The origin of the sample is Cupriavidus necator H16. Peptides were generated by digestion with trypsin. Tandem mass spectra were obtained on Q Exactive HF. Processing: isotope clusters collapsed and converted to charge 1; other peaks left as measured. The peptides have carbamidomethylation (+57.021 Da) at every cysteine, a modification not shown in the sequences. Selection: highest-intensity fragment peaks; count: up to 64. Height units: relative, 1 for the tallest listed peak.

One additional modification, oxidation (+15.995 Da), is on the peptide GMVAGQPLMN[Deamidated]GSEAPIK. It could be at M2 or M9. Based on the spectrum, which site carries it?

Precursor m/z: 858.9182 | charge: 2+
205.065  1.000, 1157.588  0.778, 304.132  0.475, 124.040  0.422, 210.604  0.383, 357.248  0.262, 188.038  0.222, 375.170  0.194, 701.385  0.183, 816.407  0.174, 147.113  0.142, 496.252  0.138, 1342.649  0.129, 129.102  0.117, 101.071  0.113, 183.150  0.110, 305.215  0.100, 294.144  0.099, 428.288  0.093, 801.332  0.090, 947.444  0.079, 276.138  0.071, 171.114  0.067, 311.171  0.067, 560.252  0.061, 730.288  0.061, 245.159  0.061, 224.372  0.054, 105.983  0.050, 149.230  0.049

The modification must be on M2, not on M9, to fit b(2) at 205.065, b(3) at 304.132 and y(11) at 1157.588. Answer: M2 (GM[Oxidation]VAGQPLMN[Deamidated]GSEAPIK).

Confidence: 99%
Peak assignments: y(1) (147.113), y(3) (357.248), y(4) (428.288), y(7) (701.385), y(8) (816.407), y(9) (947.444), y(11) (1157.588), y(13) (1342.649), b(2) (205.065), b(3) (304.132), b(4) (375.170), b(6) (560.252), y(1)-H2O (129.102), b(4)-CH4SO (311.171), b(6)-CH4SO (496.252), a(3) (276.138), internal VA (171.114), imm. Q (101.071)